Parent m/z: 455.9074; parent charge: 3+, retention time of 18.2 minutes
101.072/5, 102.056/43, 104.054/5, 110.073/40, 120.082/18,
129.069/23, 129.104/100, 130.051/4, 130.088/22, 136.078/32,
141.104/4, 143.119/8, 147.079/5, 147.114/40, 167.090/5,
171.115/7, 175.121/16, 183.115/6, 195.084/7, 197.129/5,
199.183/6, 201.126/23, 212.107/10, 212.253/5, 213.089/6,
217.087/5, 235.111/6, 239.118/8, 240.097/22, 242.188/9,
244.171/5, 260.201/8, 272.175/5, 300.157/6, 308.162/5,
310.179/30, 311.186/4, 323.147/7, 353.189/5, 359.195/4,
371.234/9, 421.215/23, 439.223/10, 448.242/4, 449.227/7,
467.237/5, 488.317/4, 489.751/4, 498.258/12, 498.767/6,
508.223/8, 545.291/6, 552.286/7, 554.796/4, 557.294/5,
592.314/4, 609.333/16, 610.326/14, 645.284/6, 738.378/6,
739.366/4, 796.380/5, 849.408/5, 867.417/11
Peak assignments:
101.072  immonium Q
102.056  a1
129.104  y1-18
130.088  y1-17
136.078  immonium Y
143.119  int(GI-28)
147.079  y2-17^2
147.114  y1
171.115  int(GI)
240.097  b2-18
242.188  int(LK)
300.157  int(EGI)
310.179  y2
353.189  b3-18
371.234  int(LKE)
421.215  y3-18
439.223  y3
489.751  y8-17^2
498.258  y8^2
554.796  y9^2
592.314  y5-17
609.333  y5
610.326  b5-18
738.378  y6
739.366  b6-18
796.380  b7-18
849.408  y7-18
867.417  y7
Possible peptides: {"EQLKEEGIEYK": "confident"}
Modified residues: none; Calculated mass: 1364.6824 Da; Bonds covered: 8 of 10; Protein: Dihydrolipoyl dehydrogenase, mitochondrial (DLD, P09622); Organism: Homo sapiens; Observed mass: 1364.700 Da; Peptide ends: one end was not made by the enzyme

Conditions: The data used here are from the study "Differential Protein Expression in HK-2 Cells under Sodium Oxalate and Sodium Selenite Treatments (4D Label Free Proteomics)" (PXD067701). The sample was taken from Homo sapiens. Sample conditions: strain: HK-2; material: cells. The digesting enzyme was trypsin. For these measurements the instrument was Q Exactive and fragmentation was done by HCD.